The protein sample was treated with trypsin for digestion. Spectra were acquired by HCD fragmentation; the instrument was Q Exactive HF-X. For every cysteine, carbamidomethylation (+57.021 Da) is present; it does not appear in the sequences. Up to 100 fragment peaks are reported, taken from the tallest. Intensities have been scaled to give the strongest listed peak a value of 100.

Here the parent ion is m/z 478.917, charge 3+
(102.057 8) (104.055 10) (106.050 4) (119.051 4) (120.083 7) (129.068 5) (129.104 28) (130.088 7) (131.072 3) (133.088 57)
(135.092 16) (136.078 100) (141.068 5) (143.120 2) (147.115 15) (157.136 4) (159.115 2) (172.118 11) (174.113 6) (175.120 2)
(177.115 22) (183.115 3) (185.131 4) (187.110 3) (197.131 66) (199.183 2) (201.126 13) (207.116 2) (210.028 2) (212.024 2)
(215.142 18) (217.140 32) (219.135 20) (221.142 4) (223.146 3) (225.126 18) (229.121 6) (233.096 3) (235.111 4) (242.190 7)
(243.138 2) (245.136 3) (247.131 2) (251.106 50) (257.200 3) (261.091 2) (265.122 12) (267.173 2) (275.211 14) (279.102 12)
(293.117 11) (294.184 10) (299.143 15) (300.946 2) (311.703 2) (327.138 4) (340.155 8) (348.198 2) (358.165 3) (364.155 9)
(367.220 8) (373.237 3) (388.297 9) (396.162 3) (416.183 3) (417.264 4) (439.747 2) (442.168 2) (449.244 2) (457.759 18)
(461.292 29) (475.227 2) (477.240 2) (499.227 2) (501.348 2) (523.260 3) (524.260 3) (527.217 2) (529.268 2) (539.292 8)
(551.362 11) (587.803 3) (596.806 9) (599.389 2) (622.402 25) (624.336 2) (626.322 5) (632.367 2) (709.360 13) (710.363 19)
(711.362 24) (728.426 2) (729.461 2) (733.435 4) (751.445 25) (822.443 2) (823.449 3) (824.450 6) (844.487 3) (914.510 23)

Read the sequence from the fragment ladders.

The uncharged mass of the precursor at m/z 478.917 (3+) is 1433.729 Da.

y ions read from the C-terminal end; the starting point is water plus a proton (19.018):
y1 147.115: +128.097 = K
y2 275.211: +128.096 = K
y3 388.297: +113.086 = L/I
y4 551.362: +163.065 = Y
y5 622.402: +71.040 = A
y6 751.445: +129.043 = E
y7 914.510: +163.065 = Y
Subtracting the last y ion from MH+: 520.23 = a stretch of undetermined residues

b series from the N-terminal end, starting value H+ (1.007):
b2 243.138: +242.131 = a gap that may be E + L/I, or K + N (this step gives no order)
b3 358.165: +115.027 = D

Joining the ladders at b 358.165 and y 914.510: 163.07 = Y

Reading, N- to C-terminus: [242.131 Da]DYYEAYLKK (unresolved stretches are given as masses). I and L are not distinguished.

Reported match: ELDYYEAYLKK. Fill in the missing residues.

Gap 242.131 -> EL (242.127)
Total: 1433.708 Da calculated, 1433.729 Da from the precursor.

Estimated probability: 0.99
Assignments: 136.078: imm Y | 129.104: y1-H2O | 622.402: y5 | 751.445: y6 | 914.510: y7 | 215.142: a2 | 457.759: y7(2+) | 225.126: b2-H2O | 147.115: y1 | 275.211: y2 | 551.362: y4 | 596.806: y9(2+) | 388.297: y3 | 364.155: YEA internal | 340.155: b3-H2O | 102.057: a1 | 539.292: y8(2+) | 367.220: y6-H2O(2+) | 130.088: y1-NH3 | 733.435: y6-H2O | 358.165: b3 | 257.200: y2-H2O | 587.803: y9-H2O(2+) | 442.168: DYY internal | 527.217: YYEA internal | 311.703: y5(2+) | 348.198: AYL internal | 449.244: y7-NH3(2+) | 477.240: EAYL internal | 243.138: b2